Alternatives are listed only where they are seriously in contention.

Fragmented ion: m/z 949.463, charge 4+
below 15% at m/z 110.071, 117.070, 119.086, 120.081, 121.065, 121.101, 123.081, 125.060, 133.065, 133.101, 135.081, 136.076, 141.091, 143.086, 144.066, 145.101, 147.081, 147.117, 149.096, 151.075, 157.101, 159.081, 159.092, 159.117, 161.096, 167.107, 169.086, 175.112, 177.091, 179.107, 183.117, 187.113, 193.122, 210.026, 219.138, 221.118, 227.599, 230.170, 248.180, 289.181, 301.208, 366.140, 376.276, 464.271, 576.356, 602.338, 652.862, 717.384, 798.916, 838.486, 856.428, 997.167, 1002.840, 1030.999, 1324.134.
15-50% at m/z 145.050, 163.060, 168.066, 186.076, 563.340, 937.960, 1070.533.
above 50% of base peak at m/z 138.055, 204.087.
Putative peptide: [+229.1629]-HGPVYEDDC[+57.0215]FGC[+57.0215]LSWSHSETHLLYVAEK[+229.1629]
Match probability: 60%
Other contenders: anything else - 40%
Assignments: 376.276 -> y1, 576.356 -> y3, 838.486 -> y5, 110.071 -> immonium H, 120.081 -> immonium F, 136.076 -> immonium Y, 159.092 -> immonium W, 230.170 -> whole tag

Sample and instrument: This sample is of Mus musculus origin. Digest: trypsin. Note that the data were acquired on Orbitrap Exploris 240 with HCD fragmentation.